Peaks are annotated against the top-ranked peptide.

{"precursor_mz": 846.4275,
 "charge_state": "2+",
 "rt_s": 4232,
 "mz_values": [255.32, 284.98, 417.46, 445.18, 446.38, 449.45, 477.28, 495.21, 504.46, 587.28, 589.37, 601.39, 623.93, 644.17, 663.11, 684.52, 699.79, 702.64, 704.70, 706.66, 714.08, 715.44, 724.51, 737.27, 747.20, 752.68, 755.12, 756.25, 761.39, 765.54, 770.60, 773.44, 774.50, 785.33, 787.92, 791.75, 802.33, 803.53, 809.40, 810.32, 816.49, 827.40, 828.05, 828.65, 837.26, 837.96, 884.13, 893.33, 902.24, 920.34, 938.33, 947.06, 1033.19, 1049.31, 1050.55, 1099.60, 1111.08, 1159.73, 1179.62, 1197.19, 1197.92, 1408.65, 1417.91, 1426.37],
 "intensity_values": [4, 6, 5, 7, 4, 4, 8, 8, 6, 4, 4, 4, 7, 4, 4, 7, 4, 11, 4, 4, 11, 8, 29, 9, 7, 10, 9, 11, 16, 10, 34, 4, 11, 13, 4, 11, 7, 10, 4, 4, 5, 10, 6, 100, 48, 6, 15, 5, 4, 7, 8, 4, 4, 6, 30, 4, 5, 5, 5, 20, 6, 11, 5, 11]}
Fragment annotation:
* 1050.55 = y9
* 1197.19 = y10 +F
* 724.51 = y12(2+) +LH
* 755.12 = b6
* 902.24 = b7 +F
* 1426.37 = b12
* 770.60 = b13(2+) +I
* 920.34 = y8-17
* 623.93 = b5-18
* 737.27 = b6-18
* 884.13 = b7-18
* 495.21 = b4 or b8(2+)
* 837.26 = p-18(2+)
Top candidate: EDLHFLFSNHGEIK[Label:13C(6)] (confidence 99%)
Mods: a heavy SILAC label on K14 | Theoretical neutral mass: 1690.8410 Da | Mass error: -0.4 ppm | Source protein: Lupus La protein homolog (Ssb, P32067) | Residues: 246-259

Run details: Organism: Mus musculus. Conditions of this sample: strain: TtT/GF; material: cultured cells; silac mix: vehicle (light) and TGFβ (heavy); fraction: fraction 8. Protein cleavage by trypsin. The spectra were recorded on LTQ Orbitrap. The fragment scans are low resolution (about ±0.5 m/z).